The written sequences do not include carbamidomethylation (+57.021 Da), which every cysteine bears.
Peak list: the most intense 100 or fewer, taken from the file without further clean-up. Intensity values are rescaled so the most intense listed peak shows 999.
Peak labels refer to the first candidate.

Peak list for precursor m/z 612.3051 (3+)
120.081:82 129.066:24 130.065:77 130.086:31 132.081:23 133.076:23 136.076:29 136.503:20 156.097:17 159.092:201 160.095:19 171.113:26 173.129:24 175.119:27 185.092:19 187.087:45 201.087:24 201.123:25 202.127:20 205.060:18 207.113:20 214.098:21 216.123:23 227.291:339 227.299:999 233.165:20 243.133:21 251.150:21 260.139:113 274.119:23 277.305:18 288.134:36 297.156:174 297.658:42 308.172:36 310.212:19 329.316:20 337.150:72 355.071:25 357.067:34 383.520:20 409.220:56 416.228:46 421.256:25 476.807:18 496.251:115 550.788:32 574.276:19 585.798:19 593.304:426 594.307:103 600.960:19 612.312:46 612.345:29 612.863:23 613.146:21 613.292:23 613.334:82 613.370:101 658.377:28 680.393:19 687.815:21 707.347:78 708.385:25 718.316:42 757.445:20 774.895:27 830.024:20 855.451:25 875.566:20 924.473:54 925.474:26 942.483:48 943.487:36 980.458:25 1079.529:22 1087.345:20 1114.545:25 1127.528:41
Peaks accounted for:
y1 +R: 175.12
y3 +YA: 409.22
y4 +S: 496.25
y5 +P: 593.30
y5 2+: 297.16
y6 +N: 707.35
y8 +SW: 980.46
y9 +F: 1127.53
b2 +TW: 288.13
b6: 708.39
b7 +F: 855.45
b8 +S: 942.48
b8-H2O: 924.47
a2: 260.14
a6: 680.39
internal GLH: 308.17
internal GLHL: 421.26
imm F: 120.08
imm Y: 136.08
imm W: 159.09
imm W M+1: 160.10
y5 2+ M+1: 297.66
y5 M+1: 594.31
b8-H2O M+1: 925.47
b8 M+1: 943.49
Peptide call: TWGLHLFSWNPSYAR
Chance of being right: 99%
Other possibilities: -
PTMs: none
Calculated monoisotopic mass: 1833.8951 Da
Bonds covered: 9 of 14
Protein: Lactadherin (MFGE8, Q08431)
Residues: 254-268
Residues the ladder does not order: T1-W2, G3-L6, Y13-A14

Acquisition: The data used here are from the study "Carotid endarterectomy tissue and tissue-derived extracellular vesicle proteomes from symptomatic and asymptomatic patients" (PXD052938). Organism of origin: Homo sapiens. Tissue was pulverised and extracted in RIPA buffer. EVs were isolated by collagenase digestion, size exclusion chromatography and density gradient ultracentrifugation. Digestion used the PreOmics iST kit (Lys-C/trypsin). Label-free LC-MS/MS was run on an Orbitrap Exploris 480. The protease used was trypsin. Mass spectrometer: Orbitrap Exploris 480. Fragmentation method: HCD.